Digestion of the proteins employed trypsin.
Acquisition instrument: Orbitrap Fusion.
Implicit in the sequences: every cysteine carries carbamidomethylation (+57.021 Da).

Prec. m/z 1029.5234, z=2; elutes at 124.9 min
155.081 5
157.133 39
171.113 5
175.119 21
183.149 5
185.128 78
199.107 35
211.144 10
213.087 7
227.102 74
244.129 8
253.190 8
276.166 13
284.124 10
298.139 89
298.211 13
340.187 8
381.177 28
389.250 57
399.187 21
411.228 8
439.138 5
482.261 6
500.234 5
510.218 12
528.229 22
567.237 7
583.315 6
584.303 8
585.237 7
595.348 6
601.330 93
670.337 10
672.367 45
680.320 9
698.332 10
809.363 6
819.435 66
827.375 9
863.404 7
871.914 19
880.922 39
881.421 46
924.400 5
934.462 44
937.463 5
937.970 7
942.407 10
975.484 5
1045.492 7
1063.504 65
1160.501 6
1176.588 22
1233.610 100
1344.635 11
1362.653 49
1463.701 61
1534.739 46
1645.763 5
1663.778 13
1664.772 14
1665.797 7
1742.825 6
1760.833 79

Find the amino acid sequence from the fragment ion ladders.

Precursor neutral mass is 2057.032 Da (m/z 1029.5234, charge state 2+).

Series: y; read from: C-terminus; start: water plus a proton (19.018):
y1 175.119: +156.101 = R
y2 276.166: +101.047 = T
y3 389.250: +113.084 = L/I
y5 601.330: +212.080 = a gap, perhaps D + P
y6 672.367: +71.037 = A
y7 819.435: +147.068 = F
y8 934.462: +115.027 = D
y9 1063.504: +129.042 = E
y10 1176.588: +113.084 = L/I
y11 1233.610: +57.022 = G
y12 1362.653: +129.043 = E
y13 1463.701: +101.048 = T
y14 1534.739: +71.038 = A
y15 1663.778: +129.039 = E
y16 1760.833: +97.055 = P
The whole peptide (MH+) lies 297.21 above the last y ion, matching a gap (residues unknown)

Here is the b series, read from the N-terminus and starting from a proton (1.007):
b2 185.128: +184.121 = a gap, perhaps A + L/I
b3 298.211: +113.083 = L/I
b ion 595.348: +297.137 = a gap (residues unknown)

So far the sequence reads [184.121]LPEATEGLEDFA[212.080]LTR, with masses in place of the unread parts. Read L as L or I.

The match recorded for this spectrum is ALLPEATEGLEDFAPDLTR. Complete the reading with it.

- AL: calculated 184.121, observed 184.121
- PD: calculated 212.080, observed 212.080
Calculated mass 2057.032 Da; observed 2057.032 Da.

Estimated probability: 0.99
Matched peaks: a2 = 157.133 | int GL = 171.113 | y1 = 175.119 | int LP-CO = 183.149 | b2 = 185.128 | int PE-CO = 199.107 | int LP = 211.144 | int PD = 213.087 | int PE = 227.102 | y2 = 276.166 | int APD = 284.124 | int PEA = 298.139 | b3 = 298.211 | int LPE = 340.187 | y3 = 389.250 | int PEAT = 399.187 | int PEATE = 528.229 | y5-H2O = 583.315 | y5-NH3 = 584.303 | b6 = 595.348 | y5 = 601.330 | y6 = 672.367 | y7 = 819.435 | y16-H2O^2 = 871.914 | y16^2 = 880.922 | y16^2+i = 881.421 | y8 = 934.462 | y17^2 = 937.463 | y17^2+i = 937.970 | y9-H2O = 1045.492 | y9 = 1063.504 | y10 = 1176.588 | y11 = 1233.610 | y12-H2O = 1344.635 | y12 = 1362.653 | y13 = 1463.701 | y14 = 1534.739 | y15-H2O = 1645.763 | y15 = 1663.778 | y15+i = 1664.772 | y16-H2O = 1742.825 | y16 = 1760.833